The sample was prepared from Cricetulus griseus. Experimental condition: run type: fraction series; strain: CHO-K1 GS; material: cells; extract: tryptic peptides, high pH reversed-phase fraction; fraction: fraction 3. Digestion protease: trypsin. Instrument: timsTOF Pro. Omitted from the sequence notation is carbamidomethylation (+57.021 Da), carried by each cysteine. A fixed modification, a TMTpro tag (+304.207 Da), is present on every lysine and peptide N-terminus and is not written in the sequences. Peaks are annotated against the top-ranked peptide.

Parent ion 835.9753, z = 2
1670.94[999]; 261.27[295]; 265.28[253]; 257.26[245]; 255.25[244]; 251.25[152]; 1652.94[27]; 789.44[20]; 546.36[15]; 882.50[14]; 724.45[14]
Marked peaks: 724.45 (y3), 882.50 (y5), 546.36 (b2), 789.44 (b4), 1670.94 (precursor)
ID: QIQDSACIK
Posterior probability: 90%
Modified residues: only the fixed ones; Molecular formula: C59[13C]14H125N15[15N]4O22S; Error: +2.5 ppm; Backbone bonds with an ion: 3 of 8; Neutral mass: 1669.936 Da; Order not fixed by the main ion series: Q1-I2, Q3-D4, S5-A6, C7-K9